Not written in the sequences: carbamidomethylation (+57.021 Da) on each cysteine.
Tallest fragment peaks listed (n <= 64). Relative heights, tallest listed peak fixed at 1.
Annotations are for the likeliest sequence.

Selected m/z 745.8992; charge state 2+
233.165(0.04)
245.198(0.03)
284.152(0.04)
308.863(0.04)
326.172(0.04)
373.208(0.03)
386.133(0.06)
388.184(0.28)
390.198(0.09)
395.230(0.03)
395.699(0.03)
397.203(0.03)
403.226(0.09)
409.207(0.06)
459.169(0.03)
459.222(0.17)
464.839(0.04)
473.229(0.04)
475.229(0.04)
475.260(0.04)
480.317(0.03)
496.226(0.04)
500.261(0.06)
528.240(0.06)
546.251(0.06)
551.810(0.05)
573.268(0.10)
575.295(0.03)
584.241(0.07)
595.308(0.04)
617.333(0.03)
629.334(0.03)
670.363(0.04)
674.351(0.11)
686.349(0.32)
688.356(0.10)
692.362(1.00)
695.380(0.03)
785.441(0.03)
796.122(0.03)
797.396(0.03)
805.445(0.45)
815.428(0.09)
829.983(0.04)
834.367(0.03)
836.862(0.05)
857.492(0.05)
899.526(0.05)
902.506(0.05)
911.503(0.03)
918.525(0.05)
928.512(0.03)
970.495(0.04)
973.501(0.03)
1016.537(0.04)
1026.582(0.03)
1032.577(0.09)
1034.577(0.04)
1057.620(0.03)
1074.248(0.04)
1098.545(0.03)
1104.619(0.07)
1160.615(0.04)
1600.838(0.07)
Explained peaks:
- 388.184: b3
- 403.226: y7^2
- 409.207: y3
- 459.222: b4
- 573.268: b5
- 595.308: y5
- 674.351: y6-H2O
- 686.349: b6
- 692.362: y6
- 805.445: y7
- 918.525: y8
- 1032.577: y9
Call: [-17.0265]-QYLANLLPSVFDK 99%
PTMs: cyclisation to pyroglutamate on the N-terminus
Elemental formula: C71H107N15O20
Calculated monoisotopic mass: 1489.7817 Da
Intensity explained: 55%
Bonds covered: 7 of 12
Neutral mass: 1489.784 Da
Residues the ladder does not order: Q1-L3, S9-V10, F11-K13

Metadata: Organism of origin: Mus musculus. Experimental condition: material: sperm from caudal epididymis; time: 8 weeks old; multiplexed genotypes: Tmem232 knockout and wild type. The enzyme used for digestion was trypsin. The instrument was timsTOF Pro. Processing: isotope clusters collapsed and converted to charge 1; other peaks left as measured.